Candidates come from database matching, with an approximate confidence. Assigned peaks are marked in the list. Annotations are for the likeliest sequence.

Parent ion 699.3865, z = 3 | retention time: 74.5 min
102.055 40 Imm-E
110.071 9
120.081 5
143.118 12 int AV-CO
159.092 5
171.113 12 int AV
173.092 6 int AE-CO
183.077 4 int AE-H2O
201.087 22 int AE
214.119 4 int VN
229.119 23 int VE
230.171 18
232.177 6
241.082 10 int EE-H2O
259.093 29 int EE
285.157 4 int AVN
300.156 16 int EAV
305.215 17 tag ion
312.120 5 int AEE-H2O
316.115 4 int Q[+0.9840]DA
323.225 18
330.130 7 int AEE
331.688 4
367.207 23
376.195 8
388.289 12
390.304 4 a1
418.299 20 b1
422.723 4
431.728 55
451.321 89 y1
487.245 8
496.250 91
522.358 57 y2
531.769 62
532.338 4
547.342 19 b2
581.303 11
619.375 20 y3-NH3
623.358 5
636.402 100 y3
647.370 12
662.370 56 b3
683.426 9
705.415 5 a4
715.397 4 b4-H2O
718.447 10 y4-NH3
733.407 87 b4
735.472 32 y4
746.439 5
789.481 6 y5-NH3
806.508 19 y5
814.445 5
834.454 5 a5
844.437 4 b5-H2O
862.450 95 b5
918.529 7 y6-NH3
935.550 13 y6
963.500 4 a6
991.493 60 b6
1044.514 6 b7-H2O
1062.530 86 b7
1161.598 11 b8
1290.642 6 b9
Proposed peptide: [+304.2071]-LQ[+0.9840]DAEEAVEAVNAK[+304.2071]
Chance of being right: 0.99
Modified residues: a TMTpro tag on the N-terminus, deamidation on Q2 and a TMTpro tag on K14
Formula: C78[13C]14H152N18[15N]4O32
Calculated mass: 2095.1294 Da
Mass error: +3.9 ppm
Bonds covered: 13 of 13
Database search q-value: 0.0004
Precursor neutral mass: 2095.138 Da
Order not shown by the fragments: none

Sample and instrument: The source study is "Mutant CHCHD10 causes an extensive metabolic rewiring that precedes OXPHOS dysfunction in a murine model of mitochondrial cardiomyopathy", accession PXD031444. The sample is from Mus musculus. Sample conditions: material: heart. The proteins underwent trypsin digestion. Spectra from Orbitrap Fusion Lumos, fragmentation method HCD.